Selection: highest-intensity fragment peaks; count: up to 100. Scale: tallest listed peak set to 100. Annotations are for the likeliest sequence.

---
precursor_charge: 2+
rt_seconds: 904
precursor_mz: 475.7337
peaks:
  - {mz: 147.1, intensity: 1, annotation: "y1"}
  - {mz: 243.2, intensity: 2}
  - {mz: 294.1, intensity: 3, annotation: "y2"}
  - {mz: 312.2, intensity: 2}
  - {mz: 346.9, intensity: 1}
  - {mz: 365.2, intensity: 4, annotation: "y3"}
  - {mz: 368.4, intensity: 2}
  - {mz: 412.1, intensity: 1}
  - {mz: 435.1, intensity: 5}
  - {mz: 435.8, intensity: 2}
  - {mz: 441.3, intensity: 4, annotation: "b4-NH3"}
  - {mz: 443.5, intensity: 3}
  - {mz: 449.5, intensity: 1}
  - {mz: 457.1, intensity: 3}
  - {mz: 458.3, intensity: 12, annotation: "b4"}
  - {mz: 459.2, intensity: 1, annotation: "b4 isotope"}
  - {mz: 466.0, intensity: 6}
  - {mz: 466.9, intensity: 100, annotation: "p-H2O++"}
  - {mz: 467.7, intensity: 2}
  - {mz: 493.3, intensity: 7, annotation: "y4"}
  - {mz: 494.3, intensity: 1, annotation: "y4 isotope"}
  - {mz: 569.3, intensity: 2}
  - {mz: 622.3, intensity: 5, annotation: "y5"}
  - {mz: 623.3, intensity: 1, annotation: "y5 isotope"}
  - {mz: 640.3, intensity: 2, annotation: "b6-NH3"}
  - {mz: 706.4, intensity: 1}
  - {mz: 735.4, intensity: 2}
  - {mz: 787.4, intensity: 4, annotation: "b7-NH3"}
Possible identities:
1. QSLEQAM(ox)K - confident, 99%
PTMs: oxidation on M7
Calculated mass: 949.4539 Da
Share of listed intensity explained: 81%
Observed mass: 949.453 Da

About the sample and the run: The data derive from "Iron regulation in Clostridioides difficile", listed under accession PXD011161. The sample was sourced from Clostridioides difficile 050-P50-2011. Sample conditions: material: cells (cytoplasmic proteome); genotype: wild type; treatment: high iron; dose: 15 µM iron; time: exponential growth phase; medium: Clostridium difficile minimal medium (CDMM). Protein cleavage by trypsin. Spectra from LTQ Orbitrap Elite, fragmentation method CID. Fragment tolerance: 0.5 m/z.